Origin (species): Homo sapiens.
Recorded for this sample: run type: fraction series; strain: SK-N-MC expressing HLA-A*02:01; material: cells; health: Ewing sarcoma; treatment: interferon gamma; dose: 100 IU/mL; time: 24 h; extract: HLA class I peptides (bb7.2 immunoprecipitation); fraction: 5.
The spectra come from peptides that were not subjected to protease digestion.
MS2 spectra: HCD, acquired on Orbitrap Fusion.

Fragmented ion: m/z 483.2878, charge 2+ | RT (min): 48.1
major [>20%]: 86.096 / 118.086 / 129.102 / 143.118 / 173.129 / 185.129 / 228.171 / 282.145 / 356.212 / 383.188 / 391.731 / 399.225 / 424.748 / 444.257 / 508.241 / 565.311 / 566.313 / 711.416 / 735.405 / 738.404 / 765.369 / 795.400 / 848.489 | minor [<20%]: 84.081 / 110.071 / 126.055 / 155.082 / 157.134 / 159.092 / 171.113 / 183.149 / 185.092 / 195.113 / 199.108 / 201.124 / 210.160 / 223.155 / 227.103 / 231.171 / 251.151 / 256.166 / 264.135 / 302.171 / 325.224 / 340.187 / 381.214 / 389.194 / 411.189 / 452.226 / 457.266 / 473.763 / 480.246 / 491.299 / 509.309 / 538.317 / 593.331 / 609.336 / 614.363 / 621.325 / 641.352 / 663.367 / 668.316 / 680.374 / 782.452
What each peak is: 118.09 (y_1), 231.17 (y_2), 457.27 (y_4), 641.35 (y_6), 738.40 (y_7), 228.17 (b_2), 325.22 (b_3), 509.31 (b_5), 735.41 (b_7), 848.49 (b_8), 424.75 (b_8^2+), 210.16 (b_2-18), 491.30 (b_5-18), 264.14 (int(PPS-18)), 282.15 (int(PPS)), 340.19 (int(PEL)), 381.21 (int(VPPS)), 411.19 (int(PSPE)), 508.24 (int(PPSPE)), 621.33 (int(PPSPEL)), 84.08 (imm K-17), 86.10 (imm L/I)
Rank 1: KVPPSPELV
How sure: very strong
PTMs: none
Formula: C45H76N10O13
Explained intensity: 41%
Bonds covered: 5 of 8
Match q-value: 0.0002
Organism: Homo sapiens
Precursor neutral mass: 964.561 Da
Order taken from the database: K1-V2, P4-S5, P6-E7
Apparently also in the isolation window: HLSNIPPSV (2+, m/z 482.27): 251.15 (b_2), 302.17 (y_3), 399.23 (y_4), 452.23 (b_4), 565.31 (b_5)